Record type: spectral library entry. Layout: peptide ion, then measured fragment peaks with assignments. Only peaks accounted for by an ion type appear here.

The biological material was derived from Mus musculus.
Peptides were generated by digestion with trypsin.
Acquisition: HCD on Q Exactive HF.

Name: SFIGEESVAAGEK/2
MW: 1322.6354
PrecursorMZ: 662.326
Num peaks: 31
101.071 20 internal-AG-CO
102.056 4 imm E
120.081 6 imm F
129.066 4 internal-AG
129.102 9 y1-H2O
130.086 7 y1-NH3
143.118 5 internal-IG-CO
147.113 15 y1
159.113 5 internal-SV-CO
171.113 12 internal-IG
187.071 6 internal-GE
187.108 11 internal-SV
200.103 5 internal-AAG
207.113 100 a2
233.166 5 internal-FI-CO
235.108 79 b2
242.150 8 internal-VAA
261.158 5 internal-FI
299.172 7 internal-VAAG
300.156 3 internal-IGE
333.177 16 y3
348.193 5 b3
404.214 19 y4
475.252 24 y5
545.275 4 y11^2
574.319 8 y6
790.393 22 y8
919.437 16 y9
958.442 7 y10-H2O
976.458 99 y10
1089.540 30 y11
How sure: almost certain